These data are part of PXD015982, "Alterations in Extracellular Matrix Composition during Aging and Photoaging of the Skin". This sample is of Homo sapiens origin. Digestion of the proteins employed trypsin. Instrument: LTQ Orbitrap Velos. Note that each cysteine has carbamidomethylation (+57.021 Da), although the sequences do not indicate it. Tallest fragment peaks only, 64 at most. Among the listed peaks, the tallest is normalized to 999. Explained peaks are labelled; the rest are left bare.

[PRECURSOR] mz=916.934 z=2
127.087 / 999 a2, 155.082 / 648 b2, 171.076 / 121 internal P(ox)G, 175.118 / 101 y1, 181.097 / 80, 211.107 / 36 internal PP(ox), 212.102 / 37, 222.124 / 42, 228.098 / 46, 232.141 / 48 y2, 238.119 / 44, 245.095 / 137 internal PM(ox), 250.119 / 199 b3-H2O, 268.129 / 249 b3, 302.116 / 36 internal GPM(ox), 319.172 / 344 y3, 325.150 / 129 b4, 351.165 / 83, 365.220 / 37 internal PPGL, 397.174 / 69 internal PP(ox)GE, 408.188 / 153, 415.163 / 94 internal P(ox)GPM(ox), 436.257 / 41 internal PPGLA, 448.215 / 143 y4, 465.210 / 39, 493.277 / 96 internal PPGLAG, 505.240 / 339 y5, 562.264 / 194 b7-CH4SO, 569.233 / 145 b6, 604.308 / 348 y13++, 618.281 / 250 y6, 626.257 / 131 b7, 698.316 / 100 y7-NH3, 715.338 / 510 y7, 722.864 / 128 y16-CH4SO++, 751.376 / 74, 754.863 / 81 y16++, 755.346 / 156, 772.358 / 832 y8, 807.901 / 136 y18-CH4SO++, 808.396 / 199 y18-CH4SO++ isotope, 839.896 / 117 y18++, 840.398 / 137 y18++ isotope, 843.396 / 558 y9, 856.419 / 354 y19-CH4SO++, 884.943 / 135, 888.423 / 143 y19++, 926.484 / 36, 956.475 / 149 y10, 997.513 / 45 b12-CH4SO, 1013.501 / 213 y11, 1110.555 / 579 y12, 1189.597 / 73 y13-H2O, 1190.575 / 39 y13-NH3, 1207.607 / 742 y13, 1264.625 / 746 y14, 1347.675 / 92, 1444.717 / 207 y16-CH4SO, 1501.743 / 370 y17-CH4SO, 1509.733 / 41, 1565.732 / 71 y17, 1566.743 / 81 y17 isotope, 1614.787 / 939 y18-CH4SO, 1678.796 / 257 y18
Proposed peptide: GPP(ox)GPM(ox)GPPGLAGPP(ox)GESGR (75%) / GPP(ox)GP(ox)MGPPGLAGPP(ox)GESGR (15%)
Protein match: Collagen alpha-1(I) chain (COL1A1, P02452) | Protein positions: 995-1014